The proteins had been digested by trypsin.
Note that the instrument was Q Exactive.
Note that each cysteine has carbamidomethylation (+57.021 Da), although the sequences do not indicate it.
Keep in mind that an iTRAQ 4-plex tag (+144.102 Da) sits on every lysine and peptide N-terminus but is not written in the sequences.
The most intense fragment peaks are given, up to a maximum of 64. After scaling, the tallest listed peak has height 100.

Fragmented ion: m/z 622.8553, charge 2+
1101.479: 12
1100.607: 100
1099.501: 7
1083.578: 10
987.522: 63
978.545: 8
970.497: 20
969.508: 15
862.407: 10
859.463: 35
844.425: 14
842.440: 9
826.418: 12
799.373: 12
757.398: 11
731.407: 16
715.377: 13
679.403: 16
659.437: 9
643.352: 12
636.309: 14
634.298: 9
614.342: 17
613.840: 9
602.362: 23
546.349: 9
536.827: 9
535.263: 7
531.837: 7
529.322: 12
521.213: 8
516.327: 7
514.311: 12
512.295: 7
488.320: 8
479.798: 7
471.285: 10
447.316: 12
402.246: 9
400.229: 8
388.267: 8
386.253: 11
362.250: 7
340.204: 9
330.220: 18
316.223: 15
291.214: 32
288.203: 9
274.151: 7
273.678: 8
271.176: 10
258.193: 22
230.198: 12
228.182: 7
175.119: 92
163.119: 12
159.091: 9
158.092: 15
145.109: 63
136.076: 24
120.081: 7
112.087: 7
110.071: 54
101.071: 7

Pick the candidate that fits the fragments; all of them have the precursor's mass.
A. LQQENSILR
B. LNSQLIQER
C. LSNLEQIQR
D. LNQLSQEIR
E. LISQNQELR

A fits best. How many b and y ions does each candidate match? 13 for A, 3 for B, 3 for C, 4 for D and 4 for E.

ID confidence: high, 99%
Matched peaks:
- 101.071: Imm-Q
- 112.087: Imm-R-NH3
- 145.109: whole tag
- 158.092: y1-NH3
- 175.119: y1
- 230.198: a1
- 258.193: b1
- 271.176: y2-NH3
- 288.203: y2
- 386.253: b2
- 488.320: y4
- 514.311: b3
- 602.362: y5
- 614.342: p-NH3++
- 643.352: b4
- 731.407: y6
- 757.398: b5
- 826.418: b6-H2O
- 842.440: y7-NH3
- 844.425: b6
- 859.463: y7
- 969.508: y8-H2O
- 970.497: y8-NH3
- 987.522: y8